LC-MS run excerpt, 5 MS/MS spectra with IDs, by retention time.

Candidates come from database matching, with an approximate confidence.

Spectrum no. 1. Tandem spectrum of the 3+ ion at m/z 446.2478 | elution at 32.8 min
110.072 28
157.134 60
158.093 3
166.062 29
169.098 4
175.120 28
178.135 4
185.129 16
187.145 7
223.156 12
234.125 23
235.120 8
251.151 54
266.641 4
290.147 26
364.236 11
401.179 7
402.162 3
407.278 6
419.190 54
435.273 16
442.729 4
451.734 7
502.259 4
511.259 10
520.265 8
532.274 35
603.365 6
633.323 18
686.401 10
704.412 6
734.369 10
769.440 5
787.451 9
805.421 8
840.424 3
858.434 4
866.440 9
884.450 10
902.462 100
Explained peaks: 175.120 -> y1 +R; 290.147 -> y2 +D; 419.190 -> y3 +E; 532.274 -> y4 +L; 266.641 -> y4^2; 633.323 -> y5 +T; 734.369 -> y6 +T; 902.462 -> y8 +PA; 451.734 -> y8^2; 520.265 -> y9^2 +H; 185.129 -> b2 +AL; 435.273 -> b4 +IH; 603.365 -> b6 +PA; 704.412 -> b7 +T; 158.093 -> y1-17; 401.179 -> y3-18; 402.162 -> y3-17; 884.450 -> y8-18; 442.729 -> y8-18^2; 511.259 -> y9-18^2; 686.401 -> b7-18; 787.451 -> b8-18; 157.134 -> a2; 407.278 -> a4; 169.098 -> internal PA; 223.156 -> internal IH-28; 235.120 -> internal HP; 251.151 -> internal IH; 364.236 -> internal LIH; 110.072 -> Imm-H
Peptide: ALIHPATTLEDR
Match probability: 0.99
Cleavages seen: 9 of 11

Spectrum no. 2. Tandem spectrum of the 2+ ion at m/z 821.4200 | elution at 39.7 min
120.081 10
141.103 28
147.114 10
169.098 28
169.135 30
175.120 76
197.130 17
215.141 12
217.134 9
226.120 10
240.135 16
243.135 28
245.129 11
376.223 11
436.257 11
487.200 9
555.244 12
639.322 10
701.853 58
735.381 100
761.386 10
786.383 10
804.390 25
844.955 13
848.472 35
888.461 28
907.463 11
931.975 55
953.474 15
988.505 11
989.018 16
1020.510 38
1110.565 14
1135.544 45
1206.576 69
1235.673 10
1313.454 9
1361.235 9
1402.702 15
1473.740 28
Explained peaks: 175.120 -> y1 +R; 735.381 -> y6; 848.472 -> y7 +I; 1020.510 -> y9 +GD; 1135.544 -> y10 +D; 1206.576 -> y11 +A; 1402.702 -> y13 +PV; 701.853 -> y13^2; 1473.740 -> y14 +A; 169.098 -> b2 +AP; 240.135 -> b3 +A; 436.257 -> b5 +PV; 907.463 -> b10; 141.103 -> a2; 169.135 -> internal PV-28; 197.130 -> internal PV; 555.244 -> internal PVADGD; 120.081 -> Imm-F
Peptide: APAPVADGDIPSQFTR
Match probability: 0.99
Cleavages seen: 8 of 15

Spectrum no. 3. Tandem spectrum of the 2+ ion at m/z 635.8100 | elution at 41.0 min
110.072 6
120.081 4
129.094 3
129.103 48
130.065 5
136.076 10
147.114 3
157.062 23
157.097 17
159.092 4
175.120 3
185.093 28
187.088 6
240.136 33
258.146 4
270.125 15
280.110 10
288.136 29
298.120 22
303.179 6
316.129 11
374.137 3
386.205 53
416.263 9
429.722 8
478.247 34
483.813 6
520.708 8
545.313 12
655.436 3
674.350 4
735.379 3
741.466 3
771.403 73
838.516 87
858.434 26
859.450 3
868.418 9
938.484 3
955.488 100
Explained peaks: 175.120 -> y1 +R; 303.179 -> y3 +GA; 416.263 -> y4 +L; 674.350 -> y6 +EE; 771.403 -> y7 +P; 386.205 -> y7^2; 858.434 -> y8 +S; 429.722 -> y8^2; 955.488 -> y9 +P; 478.247 -> y9^2; 316.129 -> b2 +EW; 298.120 -> b2-18; 288.136 -> a2; 157.097 -> internal PS-28; 185.093 -> internal PS; 159.092 -> Imm-W
Peptide: EWPSPEELGAR
Match probability: 0.99
Cleavages seen: 7 of 10

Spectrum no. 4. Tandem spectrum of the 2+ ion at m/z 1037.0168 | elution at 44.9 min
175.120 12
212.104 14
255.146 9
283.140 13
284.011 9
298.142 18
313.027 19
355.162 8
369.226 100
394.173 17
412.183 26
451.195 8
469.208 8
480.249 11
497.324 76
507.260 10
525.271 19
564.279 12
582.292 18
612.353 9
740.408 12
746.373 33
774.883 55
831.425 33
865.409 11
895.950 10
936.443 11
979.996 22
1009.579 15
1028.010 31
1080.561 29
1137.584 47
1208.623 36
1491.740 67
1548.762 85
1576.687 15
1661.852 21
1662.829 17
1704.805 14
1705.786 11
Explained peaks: 175.120 -> y1 +R; 369.226 -> y3 +PP; 497.324 -> y4 +K; 612.353 -> y5 +D; 740.408 -> y6 +Q; 1080.561 -> y9 +PGW; 1137.584 -> y10 +G; 1208.623 -> y11 +A; 1491.740 -> y14 +PGE; 746.373 -> y14^2; 1548.762 -> y15 +G; 774.883 -> y15^2; 1661.852 -> y16 +L; 831.425 -> y16^2; 895.950 -> y17^2 +E; 979.996 -> y19^2 +PA; 212.104 -> b3 +GGP; 283.140 -> b4 +A; 412.183 -> b5 +E; 525.271 -> b6 +L; 582.292 -> b7 +G; 865.409 -> b10 +PGE; 936.443 -> b11 +A; 1704.805 -> b18; 255.146 -> y2-17; 394.173 -> b5-18; 507.260 -> b6-18; 564.279 -> b7-18; 1028.010 -> parent-18^2; 298.142 -> internal PAE; 355.162 -> internal GPAE
Peptide: GGPAELGPGEAGPGWQDKPPR
Match probability: 0.99
Cleavages seen: 14 of 20

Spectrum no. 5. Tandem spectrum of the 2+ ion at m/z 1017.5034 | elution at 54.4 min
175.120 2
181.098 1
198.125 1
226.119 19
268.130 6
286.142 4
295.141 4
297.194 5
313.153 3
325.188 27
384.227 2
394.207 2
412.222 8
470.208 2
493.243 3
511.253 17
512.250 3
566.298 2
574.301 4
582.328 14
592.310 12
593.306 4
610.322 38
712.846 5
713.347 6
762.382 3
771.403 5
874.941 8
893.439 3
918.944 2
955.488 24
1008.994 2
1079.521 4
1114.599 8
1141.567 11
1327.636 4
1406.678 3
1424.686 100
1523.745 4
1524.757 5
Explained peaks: 175.120 -> y1 +R; 771.403 -> y7; 955.488 -> y9 +PS; 1141.567 -> y10 +W; 1327.636 -> y12 +GE; 1424.686 -> y13 +P; 712.846 -> y13^2; 1523.745 -> y14 +V; 762.382 -> y14^2; 874.941 -> y16^2 +PQ; 286.142 -> b3 +PTS; 511.253 -> b5 +PQ; 610.322 -> b6 +V; 893.439 -> b9 +PGE; 1079.521 -> b10 +W; 1406.678 -> y13-18; 181.098 -> b2-18; 268.130 -> b3-18; 493.243 -> b5-18; 592.310 -> b6-18; 582.328 -> a6; 1008.994 -> parent-17^2; 198.125 -> internal PQ-28; 226.119 -> internal PQ; 295.141 -> internal SPQ-18; 313.153 -> internal SPQ; 325.188 -> internal PQV; 412.222 -> internal SPQV; 470.208 -> internal PGEW; 713.347 -> y13^2 M+1; 1524.757 -> y14 M+1
Peptide: PTSPQVPGEWPSPEELGAR
Match probability: 0.90
Cleavages seen: 8 of 18

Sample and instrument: Taxonomy: Homo sapiens. The technique used to fragment the peptides was HCD.